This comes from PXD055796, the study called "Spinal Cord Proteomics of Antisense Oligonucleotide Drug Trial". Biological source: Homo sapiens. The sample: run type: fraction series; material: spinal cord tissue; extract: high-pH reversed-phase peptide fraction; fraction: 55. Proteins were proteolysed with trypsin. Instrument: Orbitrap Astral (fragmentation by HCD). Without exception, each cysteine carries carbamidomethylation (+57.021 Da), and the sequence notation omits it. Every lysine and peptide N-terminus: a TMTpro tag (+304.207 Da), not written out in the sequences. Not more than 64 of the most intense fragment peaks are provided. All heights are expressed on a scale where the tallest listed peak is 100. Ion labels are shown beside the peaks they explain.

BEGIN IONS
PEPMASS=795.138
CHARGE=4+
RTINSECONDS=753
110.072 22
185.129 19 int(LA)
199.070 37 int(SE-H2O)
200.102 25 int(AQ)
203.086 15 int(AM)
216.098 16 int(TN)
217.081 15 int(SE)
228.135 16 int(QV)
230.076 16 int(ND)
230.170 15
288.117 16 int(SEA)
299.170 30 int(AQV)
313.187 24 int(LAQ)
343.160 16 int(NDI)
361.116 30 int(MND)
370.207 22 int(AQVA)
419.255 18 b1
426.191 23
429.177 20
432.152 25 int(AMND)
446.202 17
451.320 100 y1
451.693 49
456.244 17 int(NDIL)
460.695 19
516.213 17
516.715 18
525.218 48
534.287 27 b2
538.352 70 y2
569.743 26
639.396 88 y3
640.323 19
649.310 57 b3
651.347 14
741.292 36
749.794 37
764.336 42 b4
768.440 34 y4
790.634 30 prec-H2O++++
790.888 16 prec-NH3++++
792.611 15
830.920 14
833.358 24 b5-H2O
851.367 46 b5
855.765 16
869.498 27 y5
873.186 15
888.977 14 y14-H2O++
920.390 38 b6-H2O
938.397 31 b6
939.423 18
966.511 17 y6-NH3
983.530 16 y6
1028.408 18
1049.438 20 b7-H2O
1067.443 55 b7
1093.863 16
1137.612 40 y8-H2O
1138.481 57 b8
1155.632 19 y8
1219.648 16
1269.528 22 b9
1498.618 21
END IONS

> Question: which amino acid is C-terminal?
Lysine, symbol K.

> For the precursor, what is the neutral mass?
That works out to 3176.523 Da: (m/z − 1.00728) × 4.

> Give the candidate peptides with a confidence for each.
{"NDDDSSEAMNDILAQVATNTETSK": "99%"}

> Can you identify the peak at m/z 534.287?
That peak, m/z 534.287, is b2: the first 2 residues (ND), charge 1+.

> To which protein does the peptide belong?
AP-1 complex subunit gamma-1 (AP1G1, O43747), residues 259 to 282.

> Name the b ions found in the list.
b1, b2, b3, b4, b5, b6, b7, b8 and b9.

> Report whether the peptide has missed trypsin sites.
Missed sites: 0.